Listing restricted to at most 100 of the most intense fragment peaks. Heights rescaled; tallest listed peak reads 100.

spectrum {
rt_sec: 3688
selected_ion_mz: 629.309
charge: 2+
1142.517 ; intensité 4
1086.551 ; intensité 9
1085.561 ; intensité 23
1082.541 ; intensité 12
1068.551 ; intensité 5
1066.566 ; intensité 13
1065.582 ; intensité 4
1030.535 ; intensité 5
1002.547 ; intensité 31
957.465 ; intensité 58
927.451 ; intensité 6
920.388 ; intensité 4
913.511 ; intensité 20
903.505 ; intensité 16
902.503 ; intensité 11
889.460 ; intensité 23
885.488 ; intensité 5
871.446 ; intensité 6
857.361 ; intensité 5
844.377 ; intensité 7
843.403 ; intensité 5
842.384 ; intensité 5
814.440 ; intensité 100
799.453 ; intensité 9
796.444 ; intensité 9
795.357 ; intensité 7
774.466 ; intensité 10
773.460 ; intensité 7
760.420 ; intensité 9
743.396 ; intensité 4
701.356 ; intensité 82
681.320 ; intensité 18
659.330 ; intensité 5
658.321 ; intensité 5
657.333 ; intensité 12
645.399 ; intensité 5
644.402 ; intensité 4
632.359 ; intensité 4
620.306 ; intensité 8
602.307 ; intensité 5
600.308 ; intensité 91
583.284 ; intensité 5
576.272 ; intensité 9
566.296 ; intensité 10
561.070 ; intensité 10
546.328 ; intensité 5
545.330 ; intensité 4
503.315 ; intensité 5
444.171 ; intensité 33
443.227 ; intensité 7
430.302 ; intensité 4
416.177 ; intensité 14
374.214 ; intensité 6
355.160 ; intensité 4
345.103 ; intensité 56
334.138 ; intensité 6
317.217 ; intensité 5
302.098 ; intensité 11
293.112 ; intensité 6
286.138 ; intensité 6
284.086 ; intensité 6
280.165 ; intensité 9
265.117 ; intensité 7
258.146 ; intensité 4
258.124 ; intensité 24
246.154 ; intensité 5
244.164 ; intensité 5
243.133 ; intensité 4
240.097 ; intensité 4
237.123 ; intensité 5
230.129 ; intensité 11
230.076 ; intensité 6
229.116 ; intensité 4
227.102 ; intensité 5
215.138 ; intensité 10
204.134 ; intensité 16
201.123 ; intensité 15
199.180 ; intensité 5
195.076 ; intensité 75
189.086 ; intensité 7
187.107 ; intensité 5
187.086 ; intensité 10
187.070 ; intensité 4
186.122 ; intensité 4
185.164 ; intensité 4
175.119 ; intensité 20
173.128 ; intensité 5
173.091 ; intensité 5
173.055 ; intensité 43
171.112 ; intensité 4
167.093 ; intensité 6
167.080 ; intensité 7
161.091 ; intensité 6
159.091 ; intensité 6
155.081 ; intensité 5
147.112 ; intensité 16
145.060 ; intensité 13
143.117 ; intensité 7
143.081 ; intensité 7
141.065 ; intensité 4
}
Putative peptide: [+43.0058]-EGDVLTPEQAR (confidence 99%)
PTMs: carbamylation on the N-terminus
Chemical formula: C51H84N16O21
Backbone bonds with an ion: 9 of 10
Taxon: Homo sapiens
Assignments: {"145.060": "a1", "173.055": "b1", "175.119": "y1", "215.138": "int LT", "227.102": "int PE", "230.076": "b2", "246.154": "y2", "345.103": "b3", "355.160": "int PEQ", "374.214": "y3", "416.177": "a4", "444.171": "b4", "583.284": "y5-17", "600.308": "y5", "620.306": "p-18^2", "701.356": "y6", "814.440": "y7", "913.511": "y8", "1085.561": "y10"}

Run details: Source organism: Homo sapiens. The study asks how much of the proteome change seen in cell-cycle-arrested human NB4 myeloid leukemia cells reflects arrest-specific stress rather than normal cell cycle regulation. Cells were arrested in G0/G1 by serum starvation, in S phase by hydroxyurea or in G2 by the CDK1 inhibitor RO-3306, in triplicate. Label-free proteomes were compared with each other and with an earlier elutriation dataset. Experimental condition: strain: NB4; material: cells; medium: RPMI-1640; method: label-free nanoLC-MS/MS, Q Exactive, Top10 HCD. Digest: trypsin. Fragmentation type: HCD.